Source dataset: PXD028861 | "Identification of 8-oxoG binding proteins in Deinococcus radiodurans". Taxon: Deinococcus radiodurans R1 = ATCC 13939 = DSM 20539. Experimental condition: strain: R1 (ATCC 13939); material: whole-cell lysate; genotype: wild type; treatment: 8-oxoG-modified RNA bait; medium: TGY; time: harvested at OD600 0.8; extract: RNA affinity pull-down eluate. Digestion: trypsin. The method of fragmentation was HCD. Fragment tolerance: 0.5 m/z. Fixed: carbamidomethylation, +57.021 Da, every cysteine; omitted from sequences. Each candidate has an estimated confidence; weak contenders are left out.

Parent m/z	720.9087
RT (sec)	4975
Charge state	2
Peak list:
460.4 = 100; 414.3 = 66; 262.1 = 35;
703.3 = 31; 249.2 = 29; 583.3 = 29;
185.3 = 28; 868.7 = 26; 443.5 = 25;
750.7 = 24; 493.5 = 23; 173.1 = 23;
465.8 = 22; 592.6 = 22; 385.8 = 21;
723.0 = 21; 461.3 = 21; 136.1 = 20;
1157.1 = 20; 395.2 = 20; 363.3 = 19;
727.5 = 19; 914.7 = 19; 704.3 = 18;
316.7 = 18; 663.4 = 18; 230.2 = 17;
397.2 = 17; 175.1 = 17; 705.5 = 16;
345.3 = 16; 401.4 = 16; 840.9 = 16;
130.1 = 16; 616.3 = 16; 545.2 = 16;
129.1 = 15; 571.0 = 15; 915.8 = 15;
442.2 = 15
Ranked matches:
1. YLHLLEVIPTDK	near certain
PTMs: none
Calculated monoisotopic mass: 1439.8024 Da
Mass error: +0.3 ppm
Share of listed intensity explained: 40%
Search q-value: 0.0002
Source protein: Probable 3-hydroxyacyl-CoA dehydrogenase (DR_2477, P83589)
Protein's organism: Deinococcus radiodurans
Order taken from the database: Y1-H3, E6-V7, D11-K12
Peak identities: 129.1 (y(1)-H2O); 130.1 (y(1)-NH3); 249.2 (a(2)); 262.1 (y(2)); 345.3 (y(3)-H2O); 363.3 (y(3)); 401.4 (y(7)^2); 414.3 (b(3)); 460.4 (y(4)); 461.3 (y(4) 13C); 868.7 (b(7)); 914.7 (y(8))